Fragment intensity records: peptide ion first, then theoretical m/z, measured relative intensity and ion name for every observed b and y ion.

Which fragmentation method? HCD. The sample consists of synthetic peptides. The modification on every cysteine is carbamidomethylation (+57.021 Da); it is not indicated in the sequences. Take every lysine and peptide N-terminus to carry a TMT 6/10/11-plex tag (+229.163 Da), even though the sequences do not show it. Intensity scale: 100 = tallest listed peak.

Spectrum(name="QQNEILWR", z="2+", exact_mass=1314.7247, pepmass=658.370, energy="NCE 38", x=np.array([175.119,358.229,361.198,474.282,486.287,587.366,600.330,716.409,729.373,830.452,842.457,955.541,958.510]), intensity=np.array([100,41,20,11,20,26,21,5,82,8,47,27,14]), label=["y1","b1","y2","y3","b2","y4","b3","y5","b4","y6","b5","b6","y7"])

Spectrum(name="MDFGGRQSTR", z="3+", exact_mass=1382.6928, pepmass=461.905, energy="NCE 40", x=np.array([175.119,276.167,324.183,361.211,363.199,381.204,447.229,454.738,476.238,491.257,511.258,512.252,554.774,605.298,623.306,680.328,737.349]), intensity=np.array([49,6,2,16,16,5,11,78,100,18,2,6,4,7,8,8,6]), label=["y1","y2","y5 2+","b1","y3","y7 2+","b6 2+","y8 2+","b2","y4","b7 2+","y9 2+","b8 2+","b9 2+","b3","b4","b5"])

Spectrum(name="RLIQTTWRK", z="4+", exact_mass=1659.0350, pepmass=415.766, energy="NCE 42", x=np.array([193.639,250.181,306.723,359.732,370.753,376.276,386.271,410.256,421.276,460.779,471.800,499.355,524.809,564.840,581.351,612.439,637.893]), intensity=np.array([34,9,18,11,23,100,18,9,13,17,14,5,27,8,11,9,5]), label=["b1 2+","b2 2+","b3 2+","y3 2+","b4 2+","y1","b1","y4 2+","b5 2+","y5 2+","b6 2+","b2","y6 2+","b7 2+","y7 2+","b3","y8 2+"])

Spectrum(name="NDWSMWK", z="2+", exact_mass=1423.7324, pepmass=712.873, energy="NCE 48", x=np.array([344.213,376.276,459.240,562.355,645.319,693.396,732.351,780.428,863.392]), intensity=np.array([30,27,100,17,18,5,22,6,4]), label=["b1","y1","b2","y2","b3","y3","b4","y4","b5"])

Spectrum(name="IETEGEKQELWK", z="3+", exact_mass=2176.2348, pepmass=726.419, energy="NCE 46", x=np.array([343.254,376.276,472.297,562.355,573.345,623.358,645.403,675.439,687.387,702.387,751.909,759.409,804.482,888.451,932.540]), intensity=np.array([68,100,78,68,29,14,6,29,18,30,13,31,18,40,13]), label=["b1","y1","b2","y2","b3","b7 2+","y6 2+","y3","b8 2+","b4","b9 2+","b5","y4","b6","y5"])

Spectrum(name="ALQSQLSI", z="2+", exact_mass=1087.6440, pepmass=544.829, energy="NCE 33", x=np.array([132.102,219.134,301.207,332.218,414.291,542.350,629.382,757.441,870.525,957.557]), intensity=np.array([5,18,2,2,100,23,8,30,8,2]), label=["y1","y2","b1","y3","b2","b3","b4","b5","b6","b7"])

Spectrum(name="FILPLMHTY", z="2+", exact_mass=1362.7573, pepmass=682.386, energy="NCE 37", x=np.array([182.081,283.129,377.239,420.188,490.323,541.325,551.228,591.849,603.407,700.460,761.365,813.544,944.584]), intensity=np.array([2,4,16,9,36,5,2,10,99,13,3,100,66]), label=["y1","y2","b1","y3","b2","b7 2+","y4","b8 2+","b3","b4","y6","b5","b6"])

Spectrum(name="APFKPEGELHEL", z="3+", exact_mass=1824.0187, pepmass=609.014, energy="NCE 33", x=np.array([132.102,261.145,301.207,398.203,451.797,511.287,564.845,593.355,657.877,697.352,714.419,762.917,782.948,923.447]), intensity=np.array([2,2,17,20,26,6,10,5,80,3,100,3,7,1]), label=["y1","y2","b1","y3","b4 2+","y4","b6 2+","b7 2+","b8 2+","y6","b9 2+","y11 2+","b10 2+","y8"])

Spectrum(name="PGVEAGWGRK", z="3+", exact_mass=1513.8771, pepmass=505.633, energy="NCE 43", x=np.array([376.276,384.244,452.272,483.313,516.793,570.312,594.838,612.355,683.393,740.414,903.536,983.515,1032.579,1131.647]), intensity=np.array([100,32,31,49,11,8,9,65,19,40,15,9,15,13]), label=["y1","b2","y6 2+","b3","y7 2+","b9 2+","y9 2+","b4","b5","b6","y6","b8","y7","y8"])